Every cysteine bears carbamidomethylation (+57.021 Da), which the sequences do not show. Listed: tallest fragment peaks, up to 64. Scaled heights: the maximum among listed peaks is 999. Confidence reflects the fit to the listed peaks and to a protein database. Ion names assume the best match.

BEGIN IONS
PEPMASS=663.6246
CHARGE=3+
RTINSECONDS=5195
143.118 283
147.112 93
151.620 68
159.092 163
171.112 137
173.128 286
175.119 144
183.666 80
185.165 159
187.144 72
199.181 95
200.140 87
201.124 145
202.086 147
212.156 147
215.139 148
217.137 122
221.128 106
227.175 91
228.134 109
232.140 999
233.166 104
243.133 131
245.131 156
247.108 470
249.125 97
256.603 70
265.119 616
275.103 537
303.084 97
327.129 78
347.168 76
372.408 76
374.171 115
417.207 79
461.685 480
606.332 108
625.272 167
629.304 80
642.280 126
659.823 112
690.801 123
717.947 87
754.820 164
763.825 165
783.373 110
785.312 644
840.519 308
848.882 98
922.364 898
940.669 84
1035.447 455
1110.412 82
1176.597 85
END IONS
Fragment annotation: 143.118 -> internal-GI-CO; 171.112 -> internal-GI; 175.119 -> y1; 215.139 -> internal-IE-CO; 221.128 -> internal-TF-CO; 232.140 -> y2; 243.133 -> internal-IE; 249.125 -> internal-TF; 265.119 -> a2; 275.103 -> b2-H2O; 347.168 -> y3; 461.685 -> y7++; 625.272 -> y5; 642.280 -> y10++; 690.801 -> y11-NH3++; 754.820 -> y12-H2O++; 763.825 -> y12++; 785.312 -> y6; 848.882 -> y14++; 922.364 -> y7; 1035.447 -> y8
Best hit: EYGIENTFIHCFMDGR, 99%
PTMs: only the fixed ones; Elemental formula: C87H125N23O27S2; Share of listed intensity explained: 61%; Backbone bonds with an ion: 10 of 15; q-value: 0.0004; Residues the ladder does not order: E1-Y2, G3-I4, E5-N6, T7-F8, F12-M13

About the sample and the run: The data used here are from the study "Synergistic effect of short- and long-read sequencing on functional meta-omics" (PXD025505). Sample conditions: organism: human gut metagenome; material: feces; clinical group: healthy; extract: protein fraction from sequential DNA/RNA/protein extraction, in-gel tryptic digest. Peptides were produced with trypsin as the protease. The data come from Q Exactive HF.